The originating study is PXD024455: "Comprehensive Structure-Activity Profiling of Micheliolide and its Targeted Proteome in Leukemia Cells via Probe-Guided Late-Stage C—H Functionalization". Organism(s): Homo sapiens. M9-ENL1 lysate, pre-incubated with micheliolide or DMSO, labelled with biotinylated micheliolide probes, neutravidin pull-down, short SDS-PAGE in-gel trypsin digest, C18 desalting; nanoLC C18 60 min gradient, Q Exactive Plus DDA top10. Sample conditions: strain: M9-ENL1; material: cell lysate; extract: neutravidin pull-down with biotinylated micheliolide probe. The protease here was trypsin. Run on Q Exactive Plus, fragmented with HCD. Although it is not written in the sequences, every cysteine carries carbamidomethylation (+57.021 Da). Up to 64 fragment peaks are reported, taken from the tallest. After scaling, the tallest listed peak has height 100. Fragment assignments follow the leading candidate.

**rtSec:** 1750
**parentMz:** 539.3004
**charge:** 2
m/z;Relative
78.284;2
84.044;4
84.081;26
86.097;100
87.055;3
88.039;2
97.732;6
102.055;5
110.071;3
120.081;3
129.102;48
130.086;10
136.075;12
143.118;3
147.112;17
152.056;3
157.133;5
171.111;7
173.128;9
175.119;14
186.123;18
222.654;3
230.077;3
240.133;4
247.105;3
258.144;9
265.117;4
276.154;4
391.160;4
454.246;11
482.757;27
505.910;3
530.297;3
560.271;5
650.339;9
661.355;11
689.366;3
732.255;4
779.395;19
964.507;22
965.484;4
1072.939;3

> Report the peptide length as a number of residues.
The peptide is 9 residues long.

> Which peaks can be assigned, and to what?
84.04 Imm-E-H2O, 84.08 Imm-K-NH3, 86.10 Imm-L/I, 87.06 Imm-N, 102.06 Imm-E, 120.08 Imm-F, 129.10 y1-H2O, 130.09 y1-NH3, 143.12 a2, 147.11 y1, 171.11 b2, 186.12 internal GK, 258.14 y2-H2O, 276.15 y2, 391.16 internal ENF, 454.25 y7 2+, 482.76 y8 2+, 530.30 p-H2O 2+, 689.37 b6, 779.40 y6, 964.51 y8

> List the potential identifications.
  IGKENFIEK	0.99

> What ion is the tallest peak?
m/z 86.097 = Imm-L/I; the immonium ion of leucine or isoleucine.

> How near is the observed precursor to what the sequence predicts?
The error is -0.3 ppm, given a calculated m/z of 539.3006.